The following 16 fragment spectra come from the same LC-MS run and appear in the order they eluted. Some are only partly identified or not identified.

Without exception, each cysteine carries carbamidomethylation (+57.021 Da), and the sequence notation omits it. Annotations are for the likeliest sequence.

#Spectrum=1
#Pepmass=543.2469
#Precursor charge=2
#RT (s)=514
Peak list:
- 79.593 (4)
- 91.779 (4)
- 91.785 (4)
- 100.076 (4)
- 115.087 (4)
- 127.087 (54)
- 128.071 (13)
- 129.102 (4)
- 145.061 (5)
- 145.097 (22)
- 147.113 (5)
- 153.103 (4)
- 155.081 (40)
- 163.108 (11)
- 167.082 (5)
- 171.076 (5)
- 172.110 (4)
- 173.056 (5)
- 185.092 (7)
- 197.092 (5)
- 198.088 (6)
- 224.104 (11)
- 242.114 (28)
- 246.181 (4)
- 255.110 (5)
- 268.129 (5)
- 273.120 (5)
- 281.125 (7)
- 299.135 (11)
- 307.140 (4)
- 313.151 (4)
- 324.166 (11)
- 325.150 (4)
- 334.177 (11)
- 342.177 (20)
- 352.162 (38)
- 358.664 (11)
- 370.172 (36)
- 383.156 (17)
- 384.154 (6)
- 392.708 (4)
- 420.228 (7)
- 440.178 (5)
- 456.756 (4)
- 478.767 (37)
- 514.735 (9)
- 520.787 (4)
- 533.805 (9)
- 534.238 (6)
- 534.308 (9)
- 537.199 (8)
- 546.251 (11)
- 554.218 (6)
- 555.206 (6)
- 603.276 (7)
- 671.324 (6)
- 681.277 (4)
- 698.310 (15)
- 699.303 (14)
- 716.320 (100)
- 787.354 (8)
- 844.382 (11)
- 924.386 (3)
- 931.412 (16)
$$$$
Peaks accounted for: 716.32 y7, 127.09 a2, 155.08 b2, 352.16 b5-H2O, 370.17 b5, 242.11 b3, 342.18 a5, 931.41 y10, 698.31 y7-H2O, 224.10 b3-H2O, 844.38 y9, 299.14 b4, 546.25 y5, 358.66 y7²⁺, 514.74 y11²⁺, 787.35 y8, 281.13 b4-H2O, 185.09 int. PS, 603.28 y6, 534.24 p-H2O²⁺, 173.06 int. DG, 145.06 int. SG, 147.11 y1, 171.08 int. P(+15.99)G, 167.08 int. PS-H2O, 313.15 int. PSGA, 129.10 y1-H2O
ID: GPSGAP(+15.99)GP(+15.99)DGNK
How sure: leaning
Observed mass: 1084.479 Da

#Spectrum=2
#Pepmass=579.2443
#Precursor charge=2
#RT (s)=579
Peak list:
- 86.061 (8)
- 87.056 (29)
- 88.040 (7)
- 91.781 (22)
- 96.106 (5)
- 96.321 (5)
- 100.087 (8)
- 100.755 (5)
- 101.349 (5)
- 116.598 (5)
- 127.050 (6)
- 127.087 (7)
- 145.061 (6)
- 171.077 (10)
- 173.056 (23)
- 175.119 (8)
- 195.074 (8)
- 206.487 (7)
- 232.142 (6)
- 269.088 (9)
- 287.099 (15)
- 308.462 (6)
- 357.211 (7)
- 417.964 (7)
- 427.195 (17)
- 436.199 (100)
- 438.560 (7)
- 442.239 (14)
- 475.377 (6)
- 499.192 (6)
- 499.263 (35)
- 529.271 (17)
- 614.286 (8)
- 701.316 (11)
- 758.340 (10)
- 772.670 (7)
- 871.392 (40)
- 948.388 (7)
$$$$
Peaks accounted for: 436.20 y9²⁺, 871.39 y9, 499.26 y5, 87.06 immonium N, 173.06 b2, 427.20 y9-H2O²⁺, 287.10 b3, 442.24 y4, 701.32 y7, 171.08 int. P(+15.99)G, 758.34 y8, 269.09 b3-H2O, 175.12 y1, 614.29 y6, 88.04 a1, 145.06 a2, 232.14 y2
ID: DGNP(+15.99)GSDGPP(+15.99)GR
How sure: leaning
Observed mass: 1156.474 Da

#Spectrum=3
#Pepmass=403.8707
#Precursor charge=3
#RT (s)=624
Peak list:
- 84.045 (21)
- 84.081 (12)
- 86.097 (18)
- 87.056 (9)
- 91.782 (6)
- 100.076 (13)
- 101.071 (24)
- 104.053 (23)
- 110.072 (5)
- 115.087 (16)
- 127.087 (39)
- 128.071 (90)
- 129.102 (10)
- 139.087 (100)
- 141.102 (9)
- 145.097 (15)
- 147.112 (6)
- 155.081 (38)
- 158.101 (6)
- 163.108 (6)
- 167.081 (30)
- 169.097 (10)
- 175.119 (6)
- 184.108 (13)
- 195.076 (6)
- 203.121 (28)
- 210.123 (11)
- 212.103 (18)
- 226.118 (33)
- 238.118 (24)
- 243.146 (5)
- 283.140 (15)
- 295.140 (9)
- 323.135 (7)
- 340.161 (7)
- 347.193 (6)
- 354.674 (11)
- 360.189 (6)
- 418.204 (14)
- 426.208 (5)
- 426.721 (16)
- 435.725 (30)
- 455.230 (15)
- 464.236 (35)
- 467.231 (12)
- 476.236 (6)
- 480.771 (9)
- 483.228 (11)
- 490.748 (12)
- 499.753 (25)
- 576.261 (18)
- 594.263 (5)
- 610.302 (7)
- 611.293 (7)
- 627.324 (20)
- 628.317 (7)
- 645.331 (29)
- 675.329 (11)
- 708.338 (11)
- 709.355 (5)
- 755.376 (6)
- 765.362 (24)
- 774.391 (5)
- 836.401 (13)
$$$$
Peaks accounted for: 127.09 a2, 155.08 b2, 464.24 y10²⁺, 226.12 int. GPA, 435.73 y9²⁺, 645.33 y6, 101.07 immonium Q, 84.05 immonium Q-NH3, 627.32 y6-H2O, 86.10 immonium L/I, 426.72 y9-H2O²⁺, 455.23 y10-H2O²⁺, 283.14 b3, 836.40 b9, 340.16 b4, 323.14 b4-NH3, 755.38 y8-H2O
ID: GPQGPAGRDGLQG
How sure: leaning
Observed mass: 1208.590 Da

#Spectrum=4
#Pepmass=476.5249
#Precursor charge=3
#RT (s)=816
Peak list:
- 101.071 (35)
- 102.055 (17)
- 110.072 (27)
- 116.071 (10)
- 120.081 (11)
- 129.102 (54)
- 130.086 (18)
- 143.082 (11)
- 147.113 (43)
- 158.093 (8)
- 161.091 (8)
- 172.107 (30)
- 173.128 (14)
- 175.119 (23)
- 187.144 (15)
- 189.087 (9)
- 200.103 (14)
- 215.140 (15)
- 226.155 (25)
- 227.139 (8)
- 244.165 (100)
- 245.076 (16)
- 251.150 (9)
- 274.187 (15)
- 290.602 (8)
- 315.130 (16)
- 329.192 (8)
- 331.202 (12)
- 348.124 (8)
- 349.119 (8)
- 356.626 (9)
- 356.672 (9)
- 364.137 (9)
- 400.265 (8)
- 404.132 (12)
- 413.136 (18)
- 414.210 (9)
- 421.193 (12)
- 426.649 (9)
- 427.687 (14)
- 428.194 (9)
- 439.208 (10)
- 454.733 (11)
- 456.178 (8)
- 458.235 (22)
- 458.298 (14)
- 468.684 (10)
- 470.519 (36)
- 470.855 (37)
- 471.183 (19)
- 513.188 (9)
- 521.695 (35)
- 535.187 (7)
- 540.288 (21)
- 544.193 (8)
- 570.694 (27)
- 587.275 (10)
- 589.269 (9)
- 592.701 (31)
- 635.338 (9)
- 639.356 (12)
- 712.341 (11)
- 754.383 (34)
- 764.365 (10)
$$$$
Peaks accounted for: 244.17 y2, 129.10 y1-H2O, 147.11 y1, 470.86 p-NH3³⁺, 470.52 p-H2O³⁺, 592.70 b10²⁺, 226.16 y2-H2O, 458.24 b4, 130.09 y1-NH3, 102.06 immonium E, 587.28 b5, 356.63 y6²⁺, 227.14 y2-NH3, 329.19 b3, 290.60 y5-NH3²⁺, 535.19 b9²⁺
ID: RTAEEEDEADPK + a calcium ion in place of two protons (+37.947 Da) (site open)
How sure: fairly confident
Protein: Parathymosin (Ptms, Q9D0J8) | Observed mass: 1426.553 Da

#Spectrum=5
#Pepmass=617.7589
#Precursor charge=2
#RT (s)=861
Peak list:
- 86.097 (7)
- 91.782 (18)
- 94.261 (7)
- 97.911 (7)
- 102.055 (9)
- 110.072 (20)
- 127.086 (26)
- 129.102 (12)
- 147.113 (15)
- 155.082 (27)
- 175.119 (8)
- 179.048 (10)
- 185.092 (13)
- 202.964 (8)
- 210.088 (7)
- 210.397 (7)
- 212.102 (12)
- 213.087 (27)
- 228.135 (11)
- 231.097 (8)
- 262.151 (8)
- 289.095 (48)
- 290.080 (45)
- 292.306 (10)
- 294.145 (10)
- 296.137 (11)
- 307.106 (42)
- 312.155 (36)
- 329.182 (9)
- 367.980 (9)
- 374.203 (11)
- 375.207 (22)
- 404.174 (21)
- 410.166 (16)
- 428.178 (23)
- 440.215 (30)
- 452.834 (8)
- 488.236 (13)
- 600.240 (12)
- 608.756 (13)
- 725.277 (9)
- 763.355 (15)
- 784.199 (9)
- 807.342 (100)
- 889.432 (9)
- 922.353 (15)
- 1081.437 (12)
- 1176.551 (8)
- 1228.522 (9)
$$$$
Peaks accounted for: 807.34 y8, 155.08 b2, 127.09 a2, 428.18 b5, 404.17 y8²⁺, 410.17 b5-H2O, 608.76 p-H2O²⁺, 212.10 b3, 175.12 y1
ID: GPGTDPCGSSSGR
How sure: leaning
Observed mass: 1233.503 Da

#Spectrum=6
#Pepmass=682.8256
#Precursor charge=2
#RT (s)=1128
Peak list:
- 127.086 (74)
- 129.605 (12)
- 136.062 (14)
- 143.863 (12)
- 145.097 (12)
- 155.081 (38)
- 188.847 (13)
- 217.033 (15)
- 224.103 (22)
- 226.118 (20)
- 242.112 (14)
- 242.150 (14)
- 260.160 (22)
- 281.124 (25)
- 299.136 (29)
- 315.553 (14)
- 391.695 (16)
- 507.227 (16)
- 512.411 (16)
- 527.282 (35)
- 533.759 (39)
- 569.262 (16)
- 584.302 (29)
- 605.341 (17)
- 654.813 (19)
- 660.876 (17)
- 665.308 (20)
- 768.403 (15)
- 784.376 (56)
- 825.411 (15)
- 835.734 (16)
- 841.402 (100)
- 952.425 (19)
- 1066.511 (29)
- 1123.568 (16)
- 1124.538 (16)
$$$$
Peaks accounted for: 841.40 y9, 127.09 a2, 784.38 y8, 533.76 y11²⁺, 155.08 b2, 527.28 y5, 1066.51 y11, 584.30 y6, 299.14 b4, 281.12 b4-H2O, 224.10 b3-H2O, 260.16 y2, 226.12 int. PQ, 952.43 y10-NH3, 242.15 y2-H2O, 242.11 b3
ID: GPSGPQGP(+15.99)SGPP(+15.99)GP(+15.99)K
How sure: leaning
Observed mass: 1363.637 Da

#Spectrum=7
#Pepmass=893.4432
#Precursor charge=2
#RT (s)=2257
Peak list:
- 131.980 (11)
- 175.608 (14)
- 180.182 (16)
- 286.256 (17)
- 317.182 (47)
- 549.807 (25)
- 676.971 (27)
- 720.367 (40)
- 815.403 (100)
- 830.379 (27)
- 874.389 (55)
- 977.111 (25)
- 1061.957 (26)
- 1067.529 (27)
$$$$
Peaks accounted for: 815.40 y19²⁺, 317.18 y3, 720.37 b9
ID: VGPP(+15.99)GPAGAP(+15.99)GPAGPAGEP(+15.99)GK
How sure: doubtful
Observed mass: 1784.872 Da

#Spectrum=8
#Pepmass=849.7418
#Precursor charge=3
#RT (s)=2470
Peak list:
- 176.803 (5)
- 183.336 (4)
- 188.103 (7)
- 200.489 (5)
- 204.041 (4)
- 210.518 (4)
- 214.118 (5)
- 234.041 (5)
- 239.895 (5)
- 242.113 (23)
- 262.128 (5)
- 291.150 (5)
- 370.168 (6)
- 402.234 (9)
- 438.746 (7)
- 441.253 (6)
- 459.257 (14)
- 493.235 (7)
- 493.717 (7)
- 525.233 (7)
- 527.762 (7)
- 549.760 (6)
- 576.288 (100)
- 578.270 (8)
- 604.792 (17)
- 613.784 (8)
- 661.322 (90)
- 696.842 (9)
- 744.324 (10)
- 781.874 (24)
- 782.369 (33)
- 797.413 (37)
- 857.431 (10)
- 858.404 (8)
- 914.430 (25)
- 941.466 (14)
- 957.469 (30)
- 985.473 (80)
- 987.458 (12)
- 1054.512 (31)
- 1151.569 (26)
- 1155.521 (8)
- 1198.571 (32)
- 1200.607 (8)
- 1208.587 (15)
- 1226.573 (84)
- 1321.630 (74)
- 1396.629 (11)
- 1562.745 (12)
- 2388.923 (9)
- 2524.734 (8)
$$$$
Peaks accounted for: 576.29 y13²⁺, 661.32 y15²⁺, 1226.57 b14, 985.47 b11, 1321.63 y15, 797.41 y9, 782.37 y18²⁺ isotope, 1198.57 a14, 1054.51 y12, 957.47 y23-H2O²⁺, 1151.57 y13, 914.43 b10, 781.87 y18²⁺, 242.11 int. GAP(+15.99), 604.79 y14²⁺, 1208.59 y14, 459.26 y5, 941.47 y11, 1562.75 y18, 1396.63 b16, 744.32 b8, 696.84 y16²⁺, 402.23 y4, 1155.52 b13, 578.27 b13²⁺, 613.78 b14²⁺, 525.23 int. P(+15.99)GPP(+15.99)GS, 527.76 y12²⁺, 493.24 b11²⁺, 549.76 b12²⁺
ID: GDRGETGALGAP(+15.99)GAP(+15.99)GPP(+15.99)GSP(+15.99)GPAGPTGK
How sure: doubtful
Observed mass: 2546.204 Da

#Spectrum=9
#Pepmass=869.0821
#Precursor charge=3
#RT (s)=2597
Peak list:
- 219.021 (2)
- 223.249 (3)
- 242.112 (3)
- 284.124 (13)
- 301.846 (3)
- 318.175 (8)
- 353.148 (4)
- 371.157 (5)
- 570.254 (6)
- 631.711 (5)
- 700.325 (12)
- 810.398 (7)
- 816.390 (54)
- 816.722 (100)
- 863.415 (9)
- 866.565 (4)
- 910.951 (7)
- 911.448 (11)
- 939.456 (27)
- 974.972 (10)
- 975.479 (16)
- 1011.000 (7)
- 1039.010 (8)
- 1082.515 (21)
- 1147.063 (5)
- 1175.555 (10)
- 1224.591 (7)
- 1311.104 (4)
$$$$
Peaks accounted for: 816.72 y28³⁺ isotope, 816.39 y28³⁺, 939.46 y21²⁺, 1082.52 y25²⁺, 975.48 y22²⁺ isotope, 284.12 int. PGE, 700.33 y7, 911.45 y20²⁺ isotope, 974.97 y22²⁺, 1175.56 y27²⁺, 863.42 p-NH3³⁺, 318.18 y3, 1039.01 y24²⁺, 910.95 y20²⁺, 810.40 y18-NH3²⁺, 570.25 y6-NH3, 371.16 int. PGES, 1147.06 y26²⁺, 242.11 int. GPS
ID: GTPGESGAAGPSGPIGSRGPSGAP(+15.99)GPDGNK
How sure: doubtful
Observed mass: 2604.224 Da

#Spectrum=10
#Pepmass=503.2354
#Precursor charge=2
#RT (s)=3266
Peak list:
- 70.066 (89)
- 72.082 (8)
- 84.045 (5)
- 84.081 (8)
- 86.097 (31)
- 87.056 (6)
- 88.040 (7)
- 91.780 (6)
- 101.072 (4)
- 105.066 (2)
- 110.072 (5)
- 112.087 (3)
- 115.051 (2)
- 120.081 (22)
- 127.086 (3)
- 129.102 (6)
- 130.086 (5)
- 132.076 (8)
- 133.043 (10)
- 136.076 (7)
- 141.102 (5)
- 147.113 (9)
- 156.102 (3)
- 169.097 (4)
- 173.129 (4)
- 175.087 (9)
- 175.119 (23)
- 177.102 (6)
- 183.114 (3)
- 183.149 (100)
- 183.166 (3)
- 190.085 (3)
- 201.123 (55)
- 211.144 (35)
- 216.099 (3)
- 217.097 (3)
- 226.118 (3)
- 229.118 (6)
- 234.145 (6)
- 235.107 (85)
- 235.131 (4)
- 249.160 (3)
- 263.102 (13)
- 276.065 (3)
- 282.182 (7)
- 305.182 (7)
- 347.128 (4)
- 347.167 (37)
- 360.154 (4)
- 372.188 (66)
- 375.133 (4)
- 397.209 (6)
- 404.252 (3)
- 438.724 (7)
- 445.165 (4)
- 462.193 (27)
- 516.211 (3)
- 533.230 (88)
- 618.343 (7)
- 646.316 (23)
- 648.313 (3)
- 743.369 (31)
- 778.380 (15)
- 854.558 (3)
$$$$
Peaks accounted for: 183.15 int. PI-CO, 70.07 immonium P, 533.23 y5, 235.11 a2, 372.19 y7²⁺, 347.17 y3, 211.14 int. PI, 86.10 immonium L/I, 743.37 y7, 462.19 y4, 646.32 y6, 175.12 y1, 120.08 immonium F, 263.10 b2, 282.18 int. PIA, 88.04 a1, 397.21 int. PIAN(+0.98), 360.15 b3, 445.17 y4-NH3, 112.09 immonium R-NH3
ID: DFPIAN(+0.98)GDR
How sure: confident
Mods: deamidation on N6 | Precursor mass error: -0.1 ppm | Matched intensity: 72% | Observed mass: 1004.456 Da | Residues the ladder does not order: D1-F2, G7-D8

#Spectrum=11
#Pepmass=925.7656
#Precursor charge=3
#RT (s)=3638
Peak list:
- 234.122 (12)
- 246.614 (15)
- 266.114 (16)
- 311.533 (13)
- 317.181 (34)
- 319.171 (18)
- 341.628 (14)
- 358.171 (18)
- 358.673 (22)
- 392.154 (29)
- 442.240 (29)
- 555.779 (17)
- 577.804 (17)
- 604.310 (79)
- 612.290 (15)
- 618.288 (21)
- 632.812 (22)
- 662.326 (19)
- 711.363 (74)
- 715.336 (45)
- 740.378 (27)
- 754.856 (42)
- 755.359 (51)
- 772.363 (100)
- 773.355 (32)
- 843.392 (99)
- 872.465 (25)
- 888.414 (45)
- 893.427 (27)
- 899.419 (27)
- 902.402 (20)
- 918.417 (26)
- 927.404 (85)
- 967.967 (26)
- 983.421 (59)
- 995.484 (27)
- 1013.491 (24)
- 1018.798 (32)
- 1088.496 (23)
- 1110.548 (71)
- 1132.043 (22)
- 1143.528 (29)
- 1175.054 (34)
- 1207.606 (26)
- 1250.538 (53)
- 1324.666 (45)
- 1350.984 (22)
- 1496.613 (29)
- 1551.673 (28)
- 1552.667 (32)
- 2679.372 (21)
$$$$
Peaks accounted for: 772.36 y8, 843.39 y9, 604.31 y13²⁺, 1110.55 y12, 983.42 b11-NH3, 1250.54 b14-NH3, 755.36 y16²⁺ isotope, 888.41 y19²⁺, 715.34 y7, 754.86 y16²⁺, 1175.05 y25²⁺, 1552.67 b17-NH3 isotope, 1551.67 b17-NH3, 995.48 y11-H2O, 1207.61 y13, 1013.49 y11, 632.81 y14²⁺, 618.29 y6, 358.17 y7²⁺, 319.17 y3, 555.78 y12²⁺, 266.11 b3-NH3
ID: QGPSGSSGERGPP(+15.99)GPM(+15.99)GPPGLAGPP(+15.99)GESGR
How sure: doubtful
Other contenders: QGPSGSSGERGPP(+15.99)GP(+15.99)MGPPGLAGPP(+15.99)GESGR [doubtful]
Observed mass: 2774.275 Da

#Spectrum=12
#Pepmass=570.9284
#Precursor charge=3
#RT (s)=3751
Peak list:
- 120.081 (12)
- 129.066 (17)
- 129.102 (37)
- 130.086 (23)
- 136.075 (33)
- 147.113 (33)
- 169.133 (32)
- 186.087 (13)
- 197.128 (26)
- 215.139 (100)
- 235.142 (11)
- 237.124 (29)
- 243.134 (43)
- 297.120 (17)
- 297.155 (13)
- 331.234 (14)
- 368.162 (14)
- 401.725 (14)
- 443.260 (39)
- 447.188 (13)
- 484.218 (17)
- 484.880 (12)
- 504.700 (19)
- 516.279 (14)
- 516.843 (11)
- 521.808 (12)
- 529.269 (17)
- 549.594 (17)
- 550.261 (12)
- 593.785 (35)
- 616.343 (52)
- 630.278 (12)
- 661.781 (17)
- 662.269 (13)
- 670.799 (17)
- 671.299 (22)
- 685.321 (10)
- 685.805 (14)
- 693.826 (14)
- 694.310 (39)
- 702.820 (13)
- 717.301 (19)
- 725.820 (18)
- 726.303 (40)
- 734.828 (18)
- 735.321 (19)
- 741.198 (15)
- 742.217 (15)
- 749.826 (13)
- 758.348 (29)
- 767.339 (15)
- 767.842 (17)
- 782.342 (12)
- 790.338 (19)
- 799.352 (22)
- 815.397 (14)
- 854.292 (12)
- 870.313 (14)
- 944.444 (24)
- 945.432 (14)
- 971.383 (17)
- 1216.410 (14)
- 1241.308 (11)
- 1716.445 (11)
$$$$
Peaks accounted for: 215.14 a2, 243.13 b2, 726.30 y13-NH3²⁺, 443.26 y4, 129.10 y1-H2O, 147.11 y1, 130.09 y1-NH3, 799.35 y14²⁺, 671.30 y12²⁺ isotope, 790.34 y14-H2O²⁺, 725.82 y13-H2O²⁺, 734.83 y13²⁺, 661.78 y12-H2O²⁺, 549.59 p-CH4SO³⁺, 670.80 y12²⁺, 971.38 y8, 662.27 y12-NH3²⁺, 297.16 int. PAQ
ID: LEQGQAIDDLM(+15.99)PAQK with a calcium ion in place of two protons (+37.947 Da) (unlocalised)
How sure: tentative
Observed mass: 1709.763 Da

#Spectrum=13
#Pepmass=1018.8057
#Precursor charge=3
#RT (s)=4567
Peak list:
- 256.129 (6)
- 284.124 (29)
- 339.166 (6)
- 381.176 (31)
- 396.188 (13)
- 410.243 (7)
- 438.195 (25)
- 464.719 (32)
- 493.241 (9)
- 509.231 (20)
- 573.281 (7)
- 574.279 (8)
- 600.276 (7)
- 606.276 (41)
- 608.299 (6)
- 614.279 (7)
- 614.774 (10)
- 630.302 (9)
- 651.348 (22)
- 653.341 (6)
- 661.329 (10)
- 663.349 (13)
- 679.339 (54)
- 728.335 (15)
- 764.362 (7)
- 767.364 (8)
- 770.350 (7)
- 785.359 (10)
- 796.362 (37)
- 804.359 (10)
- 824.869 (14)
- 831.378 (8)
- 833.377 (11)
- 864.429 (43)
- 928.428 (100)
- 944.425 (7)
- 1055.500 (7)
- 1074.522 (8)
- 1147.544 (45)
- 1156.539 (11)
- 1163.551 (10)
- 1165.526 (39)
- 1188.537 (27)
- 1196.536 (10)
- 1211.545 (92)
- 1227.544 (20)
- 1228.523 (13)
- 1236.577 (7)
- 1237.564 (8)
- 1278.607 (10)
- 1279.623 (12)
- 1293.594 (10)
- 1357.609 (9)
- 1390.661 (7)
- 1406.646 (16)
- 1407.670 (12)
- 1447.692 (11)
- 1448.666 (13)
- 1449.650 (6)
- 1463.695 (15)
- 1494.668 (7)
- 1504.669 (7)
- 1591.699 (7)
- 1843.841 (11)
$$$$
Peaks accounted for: 928.43 y10, 1211.55 y13, 679.34 b8, 1147.54 y13-CH4SO, 864.43 y10-CH4SO, 606.28 y13²⁺, 796.36 y17²⁺, 464.72 y10²⁺, 381.18 int. P(+15.99)GPP(+15.99), 284.12 int. PGE, 1188.54 y25²⁺, 438.20 int. P(+15.99)GPP(+15.99)G, 651.35 a8, 509.23 int. P(+15.99)GPP(+15.99)GA, 1463.70 b16, 824.87 y18²⁺, 396.19 int. P(+15.99)GPQ, 1156.54 y25-CH4SO²⁺, 1843.84 b20, 661.33 b8-H2O, 1278.61 b14, 1357.61 y29²⁺, 630.30 y6, 831.38 y9, 574.28 y13-CH4SO²⁺, 1074.52 b12, 1494.67 y16, 1591.70 y17, 573.28 y5, 600.28 int. P(+15.99)GPQGF, 764.36 y17-CH4SO²⁺, 608.30 b7, 339.17 int. PP(+15.99)GA
ID: GLP(+15.99)GPP(+15.99)GAP(+15.99)GPQGFQGPPGEPGEPGGSGPM(+15.99)GPR
How sure: doubtful
Observed mass: 3053.395 Da

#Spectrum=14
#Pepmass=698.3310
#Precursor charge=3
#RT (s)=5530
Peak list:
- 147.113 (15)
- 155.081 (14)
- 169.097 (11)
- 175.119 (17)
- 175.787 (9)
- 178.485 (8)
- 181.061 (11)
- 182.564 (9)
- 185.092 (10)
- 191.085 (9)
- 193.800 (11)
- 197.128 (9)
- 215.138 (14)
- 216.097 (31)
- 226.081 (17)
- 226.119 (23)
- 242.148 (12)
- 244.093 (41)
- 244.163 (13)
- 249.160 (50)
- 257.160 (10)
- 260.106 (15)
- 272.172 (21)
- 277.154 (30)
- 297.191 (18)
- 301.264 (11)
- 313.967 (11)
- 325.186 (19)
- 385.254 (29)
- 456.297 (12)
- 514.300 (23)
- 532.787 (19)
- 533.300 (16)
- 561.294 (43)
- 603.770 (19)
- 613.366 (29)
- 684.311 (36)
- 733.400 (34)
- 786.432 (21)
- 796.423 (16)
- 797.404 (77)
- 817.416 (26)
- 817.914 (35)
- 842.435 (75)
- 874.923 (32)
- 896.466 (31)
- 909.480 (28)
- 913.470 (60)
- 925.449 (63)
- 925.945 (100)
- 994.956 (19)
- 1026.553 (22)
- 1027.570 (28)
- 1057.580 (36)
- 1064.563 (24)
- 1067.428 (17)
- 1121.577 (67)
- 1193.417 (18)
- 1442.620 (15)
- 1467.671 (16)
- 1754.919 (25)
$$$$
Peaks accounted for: 925.95 y17²⁺ isotope, 842.44 y8, 925.45 y17²⁺, 913.47 y9, 244.09 b2, 817.91 y15²⁺ isotope, 874.92 y16²⁺, 216.10 a2, 613.37 y5, 385.25 y3, 817.42 y15²⁺, 514.30 y4, 1026.55 y10, 272.17 y2, 175.12 y1, 1067.43 b9, 226.08 b2-H2O, 242.15 int. LAG
ID: NETDESQIQLAGGDVELPR plus a sodium ion in place of a proton (+21.982 Da), site not determined
How sure: fairly confident
Protein: Complexin-3 (Cplx3, Q8R1B5) | Observed mass: 2091.971 Da

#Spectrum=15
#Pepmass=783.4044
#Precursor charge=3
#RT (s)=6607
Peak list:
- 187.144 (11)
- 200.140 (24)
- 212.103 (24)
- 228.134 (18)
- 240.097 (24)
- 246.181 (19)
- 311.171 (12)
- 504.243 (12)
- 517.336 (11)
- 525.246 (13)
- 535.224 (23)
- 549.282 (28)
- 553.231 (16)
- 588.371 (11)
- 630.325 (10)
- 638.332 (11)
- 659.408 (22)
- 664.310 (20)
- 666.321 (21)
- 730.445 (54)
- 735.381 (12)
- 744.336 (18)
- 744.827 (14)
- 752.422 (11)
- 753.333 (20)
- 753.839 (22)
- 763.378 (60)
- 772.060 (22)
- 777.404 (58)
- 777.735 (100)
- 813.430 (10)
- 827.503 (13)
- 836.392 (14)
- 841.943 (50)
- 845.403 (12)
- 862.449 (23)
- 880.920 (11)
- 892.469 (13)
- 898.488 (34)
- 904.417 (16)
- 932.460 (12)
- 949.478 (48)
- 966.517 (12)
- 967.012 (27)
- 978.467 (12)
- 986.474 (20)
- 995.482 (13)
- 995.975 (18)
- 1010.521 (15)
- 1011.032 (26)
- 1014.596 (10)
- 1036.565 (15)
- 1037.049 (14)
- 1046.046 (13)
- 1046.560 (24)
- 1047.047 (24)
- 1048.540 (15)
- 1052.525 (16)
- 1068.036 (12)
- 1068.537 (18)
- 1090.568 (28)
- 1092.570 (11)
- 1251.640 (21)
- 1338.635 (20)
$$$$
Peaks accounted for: -
ID: unknown
Observed mass: 2347.191 Da

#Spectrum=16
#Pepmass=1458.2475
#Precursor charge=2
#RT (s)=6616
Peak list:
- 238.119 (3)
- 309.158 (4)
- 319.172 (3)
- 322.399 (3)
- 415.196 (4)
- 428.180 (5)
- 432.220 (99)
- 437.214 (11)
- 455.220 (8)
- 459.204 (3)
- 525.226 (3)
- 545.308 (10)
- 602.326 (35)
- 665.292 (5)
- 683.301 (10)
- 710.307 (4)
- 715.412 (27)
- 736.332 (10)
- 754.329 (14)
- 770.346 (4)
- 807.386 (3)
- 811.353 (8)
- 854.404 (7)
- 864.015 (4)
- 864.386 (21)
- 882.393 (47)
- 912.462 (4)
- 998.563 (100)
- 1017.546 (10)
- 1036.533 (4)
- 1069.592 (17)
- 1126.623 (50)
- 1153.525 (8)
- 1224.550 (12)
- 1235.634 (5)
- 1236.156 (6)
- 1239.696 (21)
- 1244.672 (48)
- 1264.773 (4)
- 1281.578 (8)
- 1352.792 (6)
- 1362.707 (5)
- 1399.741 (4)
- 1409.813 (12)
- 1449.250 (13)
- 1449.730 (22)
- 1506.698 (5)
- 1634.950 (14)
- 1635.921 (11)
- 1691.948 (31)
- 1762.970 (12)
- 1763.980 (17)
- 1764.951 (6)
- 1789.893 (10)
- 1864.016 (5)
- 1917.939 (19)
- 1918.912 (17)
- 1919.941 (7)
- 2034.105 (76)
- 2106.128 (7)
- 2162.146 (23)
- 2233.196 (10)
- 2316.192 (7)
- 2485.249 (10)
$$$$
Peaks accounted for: 998.56 y10, 432.22 y4, 2034.11 y22, 1126.62 y12, 1244.67 y28²⁺, 882.39 b11, 602.33 y6, 1691.95 y18, 715.41 y7, 2162.15 y24, 1449.73 p-NH3²⁺, 1239.70 y13, 864.39 b11-H2O, 1917.94 b23, 1763.98 y19 isotope, 1069.59 y11, 1634.95 y17, 754.33 b9, 1449.25 p-H2O²⁺, 1762.97 y19, 1224.55 b15, 1409.81 y15, 1017.55 y22²⁺, 2233.20 y25, 1789.89 b21, 545.31 y5, 683.30 b8, 736.33 b9-H2O, 811.35 b10, 1153.53 b14, 1281.58 b16, 854.40 a11, 2316.19 y26-H2O, 1352.79 y14, 1236.16 y28-NH3²⁺, 1235.63 y28-H2O²⁺, 1506.70 b18, 1864.02 y20, 428.18 b5, 665.29 b8-H2O, 415.20 y4-NH3, 319.17 y3, 525.23 b6
ID: GPSGEPGTAGAP(+15.99)GTAGPQGLLGAP(+15.99)GILGLP(+15.99)GSR
How sure: leaning
Observed mass: 2914.480 Da

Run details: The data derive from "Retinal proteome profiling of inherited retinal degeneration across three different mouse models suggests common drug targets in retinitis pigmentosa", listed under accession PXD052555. Origin (species): Mus musculus. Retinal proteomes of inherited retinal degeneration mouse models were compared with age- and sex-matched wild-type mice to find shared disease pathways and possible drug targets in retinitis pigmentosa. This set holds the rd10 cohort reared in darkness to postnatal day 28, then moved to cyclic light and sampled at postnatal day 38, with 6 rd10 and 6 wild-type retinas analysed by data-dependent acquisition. Conditions of this sample: material: retina; genotype: Pde6b rd10 homozygous; health: retinitis pigmentosa model; time: postnatal day 38; setting: dark rearing to postnatal day 28, then cyclic light rearing for 9 days; sex: female. Digest: trypsin. The mass spectrometer used was Q Exactive, with HCD as the fragmentation method.